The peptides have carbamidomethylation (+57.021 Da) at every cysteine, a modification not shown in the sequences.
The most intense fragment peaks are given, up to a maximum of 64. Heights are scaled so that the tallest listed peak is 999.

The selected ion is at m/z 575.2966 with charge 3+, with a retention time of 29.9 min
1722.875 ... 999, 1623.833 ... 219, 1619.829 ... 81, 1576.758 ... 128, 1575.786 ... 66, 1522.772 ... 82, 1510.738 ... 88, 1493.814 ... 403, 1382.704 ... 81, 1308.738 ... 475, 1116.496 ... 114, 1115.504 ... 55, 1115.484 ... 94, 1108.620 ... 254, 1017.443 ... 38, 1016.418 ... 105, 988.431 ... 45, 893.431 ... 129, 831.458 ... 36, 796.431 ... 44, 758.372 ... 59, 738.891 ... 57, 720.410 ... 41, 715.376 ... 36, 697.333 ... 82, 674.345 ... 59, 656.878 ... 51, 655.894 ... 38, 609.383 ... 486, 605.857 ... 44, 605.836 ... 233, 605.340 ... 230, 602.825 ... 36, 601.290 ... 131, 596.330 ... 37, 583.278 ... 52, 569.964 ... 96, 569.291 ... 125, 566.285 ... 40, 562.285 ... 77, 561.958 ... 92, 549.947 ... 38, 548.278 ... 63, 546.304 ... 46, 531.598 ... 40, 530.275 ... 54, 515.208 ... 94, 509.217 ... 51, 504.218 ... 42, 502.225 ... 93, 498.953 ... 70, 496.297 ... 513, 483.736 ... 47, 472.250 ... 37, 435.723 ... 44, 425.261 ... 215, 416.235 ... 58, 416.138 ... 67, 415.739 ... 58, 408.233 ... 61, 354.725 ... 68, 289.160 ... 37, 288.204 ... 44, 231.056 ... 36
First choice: DDGQVTRDEVIAHLR
Confidence: very strong
Mods: none | Molecular formula: C71H118N24O26 | Precursor mass error: +1.8 ppm | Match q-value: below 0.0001 | From protein: PEP phosphonomutase related enzyme (CCNA_01980, A0A0H3CAU0) | Organism: Caulobacter vibrioides | Order not shown by the fragments: G3-Q4, R7-E9, L14-R15
Peak annotations:
| m/z | ion |
|---|---|
| 288.204 | y2 |
| 354.725 | y6(2+) |
| 408.233 | y3-NH3 |
| 416.138 | b4 |
| 425.261 | y3 |
| 472.250 | internal VTRD |
| 496.297 | y4 |
| 502.225 | internal TRDE |
| 515.208 | b5 |
| 546.304 | y9-NH3(2+) |
| 569.291 | p-H2O(3+) |
| 596.330 | y10-H2O(2+) |
| 605.340 | y10(2+) |
| 605.836 | y10(2+)+i |
| 609.383 | y5 |
| 738.891 | y13-NH3(2+) |
| 988.431 | a9 |
| 1016.418 | b9 |
| 1108.620 | y9 |
| 1115.504 | b10 |
| 1308.738 | y11 |
| 1493.814 | y13 |

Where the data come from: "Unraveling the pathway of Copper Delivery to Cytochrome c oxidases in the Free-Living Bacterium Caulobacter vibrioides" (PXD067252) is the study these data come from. Sample origin: Caulobacter vibrioides NA1000. Recorded for this sample: strain: NA1000; material: whole cells. The sample was digested using trypsin. The peptides were measured on timsTOF Pro.